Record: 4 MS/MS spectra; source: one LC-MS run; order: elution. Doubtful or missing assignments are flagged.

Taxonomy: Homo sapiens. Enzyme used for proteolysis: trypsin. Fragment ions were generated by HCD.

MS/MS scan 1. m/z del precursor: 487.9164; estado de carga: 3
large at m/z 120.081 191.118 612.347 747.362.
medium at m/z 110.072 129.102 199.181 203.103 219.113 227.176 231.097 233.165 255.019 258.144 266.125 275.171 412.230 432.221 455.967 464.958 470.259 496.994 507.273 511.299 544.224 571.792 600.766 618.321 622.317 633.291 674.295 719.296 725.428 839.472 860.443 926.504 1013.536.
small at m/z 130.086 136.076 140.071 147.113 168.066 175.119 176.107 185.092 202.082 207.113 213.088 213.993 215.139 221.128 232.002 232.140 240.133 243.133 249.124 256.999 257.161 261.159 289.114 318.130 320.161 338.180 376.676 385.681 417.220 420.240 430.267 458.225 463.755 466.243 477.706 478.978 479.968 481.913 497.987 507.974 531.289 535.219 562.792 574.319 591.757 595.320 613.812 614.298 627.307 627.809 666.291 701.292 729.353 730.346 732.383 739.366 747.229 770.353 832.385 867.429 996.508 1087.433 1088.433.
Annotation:
y1	147.113
y2	275.171
y3	412.230
y4	511.299
y5	612.347
y6	725.428
y7	839.472
y7(2+)	420.240
y8	926.504
y8(2+)	463.755
y9	1013.536
y9(2+)	507.273
y10(2+)	571.792
y11(2+)	622.317
b2	219.113
b3	320.161
y1-18	129.102
y1-17	130.086
y2-18	257.161
y2-17	258.144
y5-17	595.320
y9-17	996.508
y10-18(2+)	562.792
b7-18	719.296
b8-18	832.385
a2	191.118
precursor-18(3+)	481.913
int(SN)	202.082
int(TQ(+0.98)-28)	203.103
int(TQ(+0.98)-18)	213.088
int(LT)	215.139
int(FT-28)	221.128
int(TQ(+0.98))	231.097
int(FT)	249.124
int(HQ)	266.125
int(SSN)	289.114
int(TQ(+0.98)S)	318.130
int(TVH)	338.180
int(TVHQ)	466.243
immonium H	110.072
immonium F	120.081
Best candidate: AFTQ(+0.98)SSNLTVHQK
Confidence in the match: 99%
Could also be: nothing close
Theoretical neutral mass: 1460.7260 Da; Bond coverage: 11 of 12

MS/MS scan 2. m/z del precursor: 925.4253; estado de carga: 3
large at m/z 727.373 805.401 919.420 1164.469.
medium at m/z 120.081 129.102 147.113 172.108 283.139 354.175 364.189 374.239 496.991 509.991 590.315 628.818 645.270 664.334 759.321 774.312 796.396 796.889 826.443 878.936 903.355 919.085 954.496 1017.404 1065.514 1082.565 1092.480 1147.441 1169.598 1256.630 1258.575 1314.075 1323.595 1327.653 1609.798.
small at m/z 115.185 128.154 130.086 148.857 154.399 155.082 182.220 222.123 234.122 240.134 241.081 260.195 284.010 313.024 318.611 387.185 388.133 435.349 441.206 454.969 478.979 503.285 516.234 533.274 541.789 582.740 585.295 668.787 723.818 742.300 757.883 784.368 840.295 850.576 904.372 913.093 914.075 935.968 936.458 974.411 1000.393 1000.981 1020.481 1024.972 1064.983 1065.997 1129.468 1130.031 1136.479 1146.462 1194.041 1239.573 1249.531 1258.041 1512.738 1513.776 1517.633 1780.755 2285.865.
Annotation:
y1	147.113
y2	260.195
y3	374.239
y4	503.285
y5	590.315
y6	727.373
y6(2+)	364.189
y7	826.443
y8	954.496
y9	1082.565
y9(2+)	541.789
y10	1169.598
y10(2+)	585.295
y11	1256.630
y11(2+)	628.818
y12	1327.653
y12(2+)	664.334
y14	1512.738
y15	1609.798
y15(2+)	805.401
y16(2+)	878.936
y17(2+)	935.968
y19(2+)	1064.983
y21(2+)	1194.041
y22(2+)	1258.575
b3	387.185
b4	516.234
b5	645.270
b6	774.312
b7	903.355
b8	1017.404
b9	1164.469
b9(2+)	582.740
b12(2+)	723.818
b13	1517.633
b13(2+)	759.321
b17(2+)	974.411
b19(2+)	1092.480
b23(2+)	1314.075
y1-18	129.102
y1-17	130.086
y9-17	1065.514
y9-17(2+)	533.274
y11-17	1239.573
y15-18(2+)	796.396
y15-17(2+)	796.889
b2-18	240.134
b8-17	1000.393
b9-18	1146.462
b9-17	1147.441
a9	1136.479
precursor-18(3+)	919.085
precursor-17(3+)	919.420
int(PG)	155.082
int(PGQ)	283.139
int(PGQA)	354.175
int(EEE)	388.133
int(PGQAS)	441.206
immonium F	120.081
Best candidate: KEEEEEENFPGQASSQQVHSENIK with an M+1 precursor
Confidence in the match: 90%
Could also be: nothing close
Theoretical neutral mass: 2772.2475 Da; Bond coverage: 21 of 23

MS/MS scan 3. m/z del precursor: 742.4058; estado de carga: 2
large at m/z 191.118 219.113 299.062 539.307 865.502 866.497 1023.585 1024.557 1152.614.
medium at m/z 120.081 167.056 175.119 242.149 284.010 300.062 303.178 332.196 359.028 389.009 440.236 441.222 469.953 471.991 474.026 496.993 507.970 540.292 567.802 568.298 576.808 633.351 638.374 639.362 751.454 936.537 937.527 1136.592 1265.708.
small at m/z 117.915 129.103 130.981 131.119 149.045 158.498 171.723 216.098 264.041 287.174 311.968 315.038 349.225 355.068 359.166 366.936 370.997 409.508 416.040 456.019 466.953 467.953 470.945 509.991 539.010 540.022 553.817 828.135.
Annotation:
y1	175.119
y2	303.178
y3	440.236
y4	539.307
y5	638.374
y6	751.454
y7	865.502
y8	936.537
y10	1152.614
y10(2+)	576.808
y11	1265.708
y11(2+)	633.351
b2	219.113
b3	332.196
y10-18(2+)	567.802
y10-17(2+)	568.298
a2	191.118
immonium F	120.081
Best candidate: AFIQ(+0.98)SANLVVHQR
Confidence in the match: 75%
Could also be: AFIQSAN(+0.98)LVVHQR [20%]

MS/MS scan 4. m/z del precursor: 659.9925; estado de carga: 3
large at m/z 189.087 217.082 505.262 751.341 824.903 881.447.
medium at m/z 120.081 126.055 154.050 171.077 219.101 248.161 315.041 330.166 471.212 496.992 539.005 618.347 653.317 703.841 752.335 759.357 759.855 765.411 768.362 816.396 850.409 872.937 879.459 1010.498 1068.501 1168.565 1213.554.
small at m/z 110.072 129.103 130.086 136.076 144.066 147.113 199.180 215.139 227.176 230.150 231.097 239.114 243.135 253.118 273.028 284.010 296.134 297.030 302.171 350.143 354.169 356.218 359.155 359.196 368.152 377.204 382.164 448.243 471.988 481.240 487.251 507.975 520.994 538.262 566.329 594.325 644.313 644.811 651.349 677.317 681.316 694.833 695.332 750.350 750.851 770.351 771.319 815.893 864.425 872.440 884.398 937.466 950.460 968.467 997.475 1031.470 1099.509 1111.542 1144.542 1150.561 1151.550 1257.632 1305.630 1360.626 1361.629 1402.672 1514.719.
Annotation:
y1	147.113
y2	248.161
y3	377.204
y4	448.243
y5	505.262
y6	618.347
y7	765.411
y8	879.459
y9	1010.498
y10	1111.542
y11	1168.565
y12	1305.630
y12(2+)	653.317
y13(2+)	703.841
y14(2+)	768.362
y15(2+)	824.903
y16(2+)	881.447
b2	217.082
b3	330.166
b9	968.467
b10	1099.509
b11	1213.554
b12	1360.626
y1-18	129.103
y1-17	130.086
y2-18	230.150
y3-18	359.196
y5-18	487.251
y11-18	1150.561
y11-17	1151.550
y12-18(2+)	644.313
y13-18(2+)	694.833
y13-17(2+)	695.332
y14-18(2+)	759.357
y14-17(2+)	759.855
y15-18(2+)	815.893
y15-17(2+)	816.396
y16-18(2+)	872.440
y16-17(2+)	872.937
b9-18	950.460
a2	189.087
a3	302.171
int(IL-28)	199.180
int(EI-28)	215.139
int(IL)	227.176
int(ET)	231.097
int(TH)	239.114
int(EI)	243.135
int(THG)	296.134
int(EIL)	356.218
int(GAET)	359.155
int(LETH)	481.240
immonium H	110.072
immonium F	120.081
y12-18(2+) 13C	644.811
b12 13C	1361.629
Best candidate: SEILETHGTMNFLGAETK
Confidence in the match: 99%
Could also be: nothing close
Theoretical neutral mass: 1976.9513 Da; Bond coverage: 16 of 17